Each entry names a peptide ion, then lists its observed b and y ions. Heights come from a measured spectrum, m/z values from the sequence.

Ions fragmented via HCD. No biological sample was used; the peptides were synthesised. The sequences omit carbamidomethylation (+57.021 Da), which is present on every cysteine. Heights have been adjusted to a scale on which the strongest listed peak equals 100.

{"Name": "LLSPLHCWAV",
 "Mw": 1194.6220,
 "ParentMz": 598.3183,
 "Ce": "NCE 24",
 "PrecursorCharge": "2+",
 "data": [[969.4611, 100, "y_8+"], [227.1754, 54, "b_2+"], [882.4291, 39, "y_7+"], [539.7787, 32, "b_9++"], [314.2074, 21, "b_3+"], [485.2342, 20, "y_8++"], [1007.5131, 19, "b_8+"], [1078.5503, 19, "b_9+"], [189.1234, 14, "y_2+"], [118.0863, 11, "y_1+"], [441.7182, 7, "y_7++"], [1082.5452, 7, "y_9+"], [504.2602, 5, "b_8++"], [541.7762, 5, "y_9++"], [672.2922, 5, "y_5+"], [375.2027, 2, "y_3+"], [535.2333, 2, "y_4+"], [661.4032, 2, "b_6+"], [821.4338, 2, "b_7+"], [785.3763, 1, "y_6+"]]}

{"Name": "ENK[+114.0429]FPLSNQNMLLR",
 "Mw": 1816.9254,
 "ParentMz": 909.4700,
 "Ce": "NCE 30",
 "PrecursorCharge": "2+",
 "data": [[1185.6409, 100, "y_10+"], [1332.7092, 16, "y_11+"], [975.5040, 15, "y_8+"], [486.2307, 13, "b_3+"], [633.2991, 7, "b_4+"], [888.4720, 6, "y_7+"], [593.3240, 5, "y_10++"], [1088.5881, 5, "y_9+"], [175.1190, 4, "y_1+"], [401.2871, 3, "y_3+"], [666.8583, 3, "y_11++"], [288.2030, 2, "y_2+"], [646.3705, 2, "y_5+"], [774.4291, 2, "y_6+"], [787.9272, 2, "y_12++"]]}

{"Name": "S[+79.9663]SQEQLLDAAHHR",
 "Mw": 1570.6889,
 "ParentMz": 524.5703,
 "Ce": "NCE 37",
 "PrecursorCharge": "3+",
 "data": [[706.3380, 100, "y_6+"], [591.3110, 62, "y_5+"], [819.4220, 57, "y_7+"], [312.1779, 55, "y_2+"], [449.2368, 52, "y_3+"], [175.1190, 46, "y_1+"], [520.2739, 45, "y_4+"], [225.1220, 31, "y_3++"], [932.5061, 30, "y_8+"], [296.1591, 26, "y_5++"], [410.2146, 19, "y_7++"], [353.6726, 18, "y_6++"], [466.7567, 16, "y_8++"], [260.6406, 10, "y_4++"], [595.3073, 9, "y_10++"], [530.7859, 4, "y_9++"], [1060.5647, 3, "y_9+"], [383.0963, 2, "b_3+"], [659.3365, 2, "y_11++"]]}

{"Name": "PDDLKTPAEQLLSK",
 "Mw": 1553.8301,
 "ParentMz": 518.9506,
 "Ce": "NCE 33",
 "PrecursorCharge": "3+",
 "data": [[443.2556, 100, "y_8++"], [885.5040, 77, "y_8+"], [328.1139, 66, "b_3+"], [234.1448, 52, "y_2+"], [147.1128, 50, "y_1+"], [729.3959, 45, "y_13++"], [788.4512, 33, "y_7+"], [717.4141, 31, "y_6+"], [213.0870, 27, "b_2+"], [441.1980, 27, "b_4+"], [548.2695, 27, "b_10++"], [986.5517, 24, "y_9+"], [335.6740, 22, "b_6++"], [569.2930, 22, "b_5+"], [347.2289, 21, "y_3+"], [460.3130, 21, "y_4+"], [588.3715, 19, "y_5+"], [670.3406, 17, "b_6+"], [557.8270, 16, "y_10++"], [493.7795, 14, "y_9++"], [671.8824, 13, "y_12++"], [604.8115, 8, "b_11++"], [614.3690, 8, "y_11++"], [484.2402, 7, "b_9++"], [419.7189, 5, "b_8++"], [838.4305, 5, "b_8+"], [1095.5317, 5, "b_10+"], [967.4731, 4, "b_9+"], [384.2003, 3, "b_7++"]]}

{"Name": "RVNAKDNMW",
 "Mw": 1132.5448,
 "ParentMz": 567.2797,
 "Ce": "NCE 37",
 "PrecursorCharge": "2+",
 "data": [[205.0972, 100, "y_1+"], [441.2568, 91, "b_4+"], [684.3787, 91, "b_6+"], [798.4217, 74, "b_7+"], [569.3518, 44, "b_5+"], [399.7145, 41, "b_7++"], [342.6930, 32, "b_6++"], [336.1376, 29, "y_2+"], [370.2197, 24, "b_3+"], [929.4622, 24, "b_8+"], [465.2347, 21, "b_8++"]]}

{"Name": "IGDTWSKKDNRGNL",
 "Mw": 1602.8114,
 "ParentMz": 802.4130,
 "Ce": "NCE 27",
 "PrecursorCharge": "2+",
 "data": [[659.8467, 100, "y_11++"], [745.8710, 75, "y_13++"], [1031.5592, 75, "y_9+"], [573.3104, 50, "y_5+"], [816.4323, 50, "y_7+"], [688.3373, 25, "y_6+"], [736.8657, 25, "b_13++"]]}

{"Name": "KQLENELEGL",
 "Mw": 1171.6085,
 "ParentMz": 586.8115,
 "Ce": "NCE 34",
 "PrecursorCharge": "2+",
 "data": [[189.1234, 100, "y_2+"], [132.1019, 69, "y_1+"], [742.3730, 51, "b_6+"], [855.4570, 23, "b_7+"], [984.4996, 17, "b_8+"], [370.2449, 13, "b_3+"], [499.2875, 11, "b_4+"], [613.3304, 11, "b_5+"], [318.1660, 7, "y_3+"], [371.6901, 7, "b_6++"], [1041.5211, 7, "b_9+"], [257.1608, 6, "b_2+"], [431.2500, 2, "y_4+"]]}

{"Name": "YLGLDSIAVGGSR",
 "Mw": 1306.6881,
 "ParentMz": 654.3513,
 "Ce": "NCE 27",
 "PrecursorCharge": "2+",
 "data": [[1031.5480, 100, "y_11+"], [861.4424, 53, "y_9+"], [546.2994, 35, "y_6+"], [277.1547, 30, "b_2+"], [334.1761, 29, "b_3+"], [746.4155, 28, "y_8+"], [376.1939, 24, "y_4+"], [475.2623, 14, "y_5+"], [659.3835, 10, "y_7+"], [974.5266, 10, "y_10+"], [562.2871, 7, "b_5+"], [447.2602, 5, "b_4+"], [572.8196, 5, "y_12++"], [1144.6321, 4, "y_12+"], [319.1725, 3, "y_3+"], [762.4033, 3, "b_7+"], [516.2776, 2, "y_11++"], [932.5088, 2, "b_9+"], [649.3192, 1, "b_6+"], [833.4404, 1, "b_8+"]]}

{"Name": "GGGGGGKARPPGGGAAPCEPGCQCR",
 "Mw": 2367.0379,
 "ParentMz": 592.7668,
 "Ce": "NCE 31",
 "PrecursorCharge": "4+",
 "data": [[603.3104, 100, "b_16++"], [777.3130, 70, "y_6+"], [389.1602, 59, "y_6++"], [796.3734, 21, "b_19++"], [731.8521, 18, "b_18++"], [567.7917, 17, "b_15++"], [680.2603, 17, "y_5+"], [1205.6134, 7, "b_16+"], [623.2388, 6, "y_4+"], [906.3557, 6, "y_7+"], [463.2082, 4, "y_3+"], [335.1496, 3, "y_2+"], [582.2231, 3, "y_9++"], [651.8367, 3, "b_17++"], [698.3693, 3, "b_9+"], [175.1190, 2, "y_1+"], [532.2732, 2, "b_14++"], [312.1230, 1, "y_4++"], [343.1360, 1, "b_6+"], [1066.3864, 1, "y_8+"], [1134.5763, 1, "b_15+"]]}

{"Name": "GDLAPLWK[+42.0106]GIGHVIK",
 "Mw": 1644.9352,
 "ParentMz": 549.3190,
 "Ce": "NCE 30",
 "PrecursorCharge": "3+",
 "data": [[645.3901, 100, "y_11++"], [680.9086, 31, "y_12++"], [286.1397, 24, "b_3+"], [723.4512, 18, "y_7+"], [540.3217, 15, "y_9++"], [1079.6360, 12, "y_9+"], [893.5567, 11, "y_8+"], [737.4507, 7, "y_13++"], [553.3456, 6, "y_5+"], [596.8637, 6, "y_10++"], [260.1969, 5, "y_2+"], [357.1768, 5, "b_4+"], [147.1128, 4, "y_1+"], [173.0557, 4, "b_2+"], [359.2653, 2, "y_3+"], [447.2820, 2, "y_8++"], [496.3242, 2, "y_4+"], [666.4297, 2, "y_6+"], [1192.7201, 2, "y_10+"]]}

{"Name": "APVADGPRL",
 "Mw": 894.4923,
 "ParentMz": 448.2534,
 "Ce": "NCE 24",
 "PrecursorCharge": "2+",
 "data": [[412.7349, 100, "y_8++"], [169.0972, 41, "b_2+"], [628.3413, 30, "y_6+"], [268.1656, 24, "b_3+"], [727.4097, 21, "y_7+"], [442.2773, 19, "y_4+"], [557.3042, 14, "y_5+"], [339.2027, 10, "b_4+"], [454.2296, 6, "b_5+"], [364.2085, 5, "y_7++"], [385.2558, 3, "y_3+"], [382.7061, 2, "b_8++"], [824.4625, 2, "y_8+"]]}